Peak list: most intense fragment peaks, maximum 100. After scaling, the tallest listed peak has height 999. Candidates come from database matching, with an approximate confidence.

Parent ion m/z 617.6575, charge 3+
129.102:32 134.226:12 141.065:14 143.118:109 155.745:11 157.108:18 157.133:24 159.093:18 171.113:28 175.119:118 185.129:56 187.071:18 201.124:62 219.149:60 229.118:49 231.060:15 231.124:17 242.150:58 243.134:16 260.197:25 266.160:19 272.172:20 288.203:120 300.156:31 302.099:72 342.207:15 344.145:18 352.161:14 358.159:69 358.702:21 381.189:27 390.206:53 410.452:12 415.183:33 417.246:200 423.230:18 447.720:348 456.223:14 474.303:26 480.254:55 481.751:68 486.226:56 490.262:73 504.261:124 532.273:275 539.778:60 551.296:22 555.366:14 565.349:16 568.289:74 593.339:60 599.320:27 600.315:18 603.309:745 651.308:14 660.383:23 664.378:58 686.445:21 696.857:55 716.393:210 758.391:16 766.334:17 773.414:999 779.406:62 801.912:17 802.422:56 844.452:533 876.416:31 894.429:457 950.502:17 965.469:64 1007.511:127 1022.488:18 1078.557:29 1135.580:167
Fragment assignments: 175.12 is y1 +R, 288.20 is y2 +L, 417.25 is y3 +E, 532.27 is y4 +D, 603.31 is y5 +A, 716.39 is y6 +L, 358.70 is y6²⁺, 773.41 is y7 +G, 844.45 is y8 +A, 266.16 is b2 +KH, 381.19 is b3 +D, 480.25 is b4 +V, 593.34 is b5 +L, 664.38 is b6 +A, 779.41 is b7 +D, 390.21 is b7²⁺, 894.43 is b8 +D, 447.72 is b8²⁺, 1007.51 is b9 +L, 504.26 is b9²⁺, 1078.56 is b10 +A, 539.78 is b10²⁺, 1135.58 is b11 +G, 568.29 is b11²⁺, 157.11 is y1-H2O, 876.42 is b8-H2O, 565.35 is a5, 143.12 is GL-CO internal, 157.13 is LA-CO internal, 171.11 is GL internal, 185.13 is LA internal, 187.07 is AD internal, 201.12 is DL-CO internal, 229.12 is DL internal, 231.06 is DD internal, 242.15 is LAG internal, 243.13 is EL internal, 300.16 is LAD internal, 302.10 is ADD internal, 344.15 is DDL internal, 352.16 is HDV internal, 358.16 is DEL internal, 415.18 is LADD internal
Call: KHDVLADDLAGLADELR (near certain)
Elemental formula: C79H131N23O28
Monoisotopic mass: 1849.9534 Da
Error: -1.5 ppm
Backbone bonds with an ion: 15 of 16
Species: Paracoccus denitrificans

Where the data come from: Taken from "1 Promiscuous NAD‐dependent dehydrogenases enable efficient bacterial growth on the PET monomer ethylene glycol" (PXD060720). The sample derives from Paracoccus denitrificans SD1. Sample details: material: cells. enzyme=trypsin. Fragmentation was carried out by HCD, with Orbitrap Exploris 480 as the instrument.